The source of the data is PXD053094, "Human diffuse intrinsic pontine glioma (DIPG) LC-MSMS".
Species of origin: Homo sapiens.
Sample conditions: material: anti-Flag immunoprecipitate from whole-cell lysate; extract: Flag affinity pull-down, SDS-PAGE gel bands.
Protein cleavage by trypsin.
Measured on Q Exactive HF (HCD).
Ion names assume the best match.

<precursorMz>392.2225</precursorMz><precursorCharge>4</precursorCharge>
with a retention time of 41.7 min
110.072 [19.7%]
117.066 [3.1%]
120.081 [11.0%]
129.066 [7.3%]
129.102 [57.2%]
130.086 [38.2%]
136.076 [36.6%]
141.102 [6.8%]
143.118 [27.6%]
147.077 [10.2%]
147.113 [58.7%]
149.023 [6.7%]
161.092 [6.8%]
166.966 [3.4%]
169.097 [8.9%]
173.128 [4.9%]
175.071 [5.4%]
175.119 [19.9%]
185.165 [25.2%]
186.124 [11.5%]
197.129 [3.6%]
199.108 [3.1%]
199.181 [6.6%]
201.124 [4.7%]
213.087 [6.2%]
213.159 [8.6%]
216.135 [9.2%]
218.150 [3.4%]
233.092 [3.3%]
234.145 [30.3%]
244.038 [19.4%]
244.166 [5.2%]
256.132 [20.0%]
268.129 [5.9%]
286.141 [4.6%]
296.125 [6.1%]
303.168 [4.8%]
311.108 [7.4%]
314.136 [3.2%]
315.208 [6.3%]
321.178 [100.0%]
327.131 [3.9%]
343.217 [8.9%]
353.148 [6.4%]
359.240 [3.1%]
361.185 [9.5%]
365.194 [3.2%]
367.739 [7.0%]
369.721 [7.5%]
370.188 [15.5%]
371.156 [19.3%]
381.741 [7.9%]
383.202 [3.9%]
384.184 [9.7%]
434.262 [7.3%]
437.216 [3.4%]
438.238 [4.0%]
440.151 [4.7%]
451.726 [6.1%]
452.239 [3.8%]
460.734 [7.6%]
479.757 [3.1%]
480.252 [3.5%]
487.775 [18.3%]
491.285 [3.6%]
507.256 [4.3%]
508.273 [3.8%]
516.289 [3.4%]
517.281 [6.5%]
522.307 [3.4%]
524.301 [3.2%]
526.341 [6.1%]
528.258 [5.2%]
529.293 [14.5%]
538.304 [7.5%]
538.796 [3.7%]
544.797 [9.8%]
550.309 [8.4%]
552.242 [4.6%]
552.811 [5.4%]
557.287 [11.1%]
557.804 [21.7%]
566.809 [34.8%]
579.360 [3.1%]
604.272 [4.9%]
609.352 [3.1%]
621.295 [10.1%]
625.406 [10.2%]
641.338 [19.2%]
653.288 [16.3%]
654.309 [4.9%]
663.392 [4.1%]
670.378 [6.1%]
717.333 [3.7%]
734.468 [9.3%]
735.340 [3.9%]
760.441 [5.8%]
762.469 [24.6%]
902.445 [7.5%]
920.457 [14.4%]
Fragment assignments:
* 321.178 = y3
* 147.113 = y1
* 129.102 = a1
* 130.086 = y1-17
* 566.809 = b10^2
* 234.145 = y2
* 762.469 = b6
* 557.804 = b10-18^2
* 110.072 = immonium H
* 371.156 = internal PDTG
* 487.775 = b8^2
* 529.293 = b9-18^2
* 625.406 = b5
* 147.077 = internal SS-28
* 734.468 = a6
* 216.135 = y2-18
* 381.741 = b6^2
* 538.304 = b9^2
* 434.262 = y4
* 161.092 = y3^2
* 213.087 = internal PD
* 296.125 = internal PDT-18
* 526.341 = b4
* 175.071 = internal SS
* 173.128 = internal IS-28
* 303.168 = y3-18
* 201.124 = internal IS
* 491.285 = y5
* 314.136 = internal PDT
* 365.194 = internal QVH
Putative peptide: [Carbamidomethyl]-VLKQVHPDTGISSK [70%]
Precursor neutral mass: 1564.861 Da